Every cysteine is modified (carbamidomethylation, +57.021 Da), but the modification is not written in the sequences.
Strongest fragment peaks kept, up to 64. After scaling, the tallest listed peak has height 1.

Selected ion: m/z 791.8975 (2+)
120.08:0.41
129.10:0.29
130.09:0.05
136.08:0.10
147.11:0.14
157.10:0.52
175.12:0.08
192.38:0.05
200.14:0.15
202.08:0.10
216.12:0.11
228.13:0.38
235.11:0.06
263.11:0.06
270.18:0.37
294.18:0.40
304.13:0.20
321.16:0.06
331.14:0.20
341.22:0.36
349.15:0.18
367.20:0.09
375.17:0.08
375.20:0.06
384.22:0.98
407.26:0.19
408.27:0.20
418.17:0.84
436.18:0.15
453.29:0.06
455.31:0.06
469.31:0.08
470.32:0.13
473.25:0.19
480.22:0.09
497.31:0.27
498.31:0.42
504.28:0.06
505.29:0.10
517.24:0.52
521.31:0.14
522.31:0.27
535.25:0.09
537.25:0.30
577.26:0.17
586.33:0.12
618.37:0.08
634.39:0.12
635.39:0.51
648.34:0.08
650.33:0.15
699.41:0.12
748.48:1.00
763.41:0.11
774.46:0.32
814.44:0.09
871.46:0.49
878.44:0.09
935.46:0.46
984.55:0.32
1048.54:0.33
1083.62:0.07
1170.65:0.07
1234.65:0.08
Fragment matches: 418.17 b4-18 | 517.24 b5-18 | 871.46 y9-64 | 935.46 y9 | 120.08 immonium F | 270.18 int(VLG) | 1048.54 y10 | 984.55 y10-64 | 537.25 y5 | 331.14 b3-18 | 473.25 y5-64 | 349.15 b3 | 436.18 b4 | 650.33 y6 | 699.41 y7-64 | 586.33 y6-64 | 763.41 y7 | 202.08 b2 | 480.22 y4 | 535.25 b5 | 814.44 y8-64 | 878.44 y8 | 1234.65 y12 | 175.12 y1 | 648.34 b6 | 1083.62 y11-64 | 1170.65 y12-64 | 321.16 a3
Interpretation: [+43.0058]-ASFSVLGDILGSAM[+15.9949]R, probability 85%
Modified residues: carbamylation on the N-terminus and oxidation on M14 | Calculated mass: 1581.7821 Da | Precursor mass error: -1.0 ppm | Matched intensity: 43% | Backbone bonds with an ion: 11 of 14 | Species: Bos taurus

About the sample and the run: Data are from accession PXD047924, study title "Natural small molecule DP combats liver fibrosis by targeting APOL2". The analysed material came from Homo sapiens. Conditions of this sample: strain: LX-2; material: hepatic stellate cells (live-cell labeling); comparison: 20 µM DP-PT probe versus 20 µM DP-PT probe plus 100 µM DP. Cleavage enzyme: trypsin. Precursors were fragmented using HCD; instrument: Q Exactive.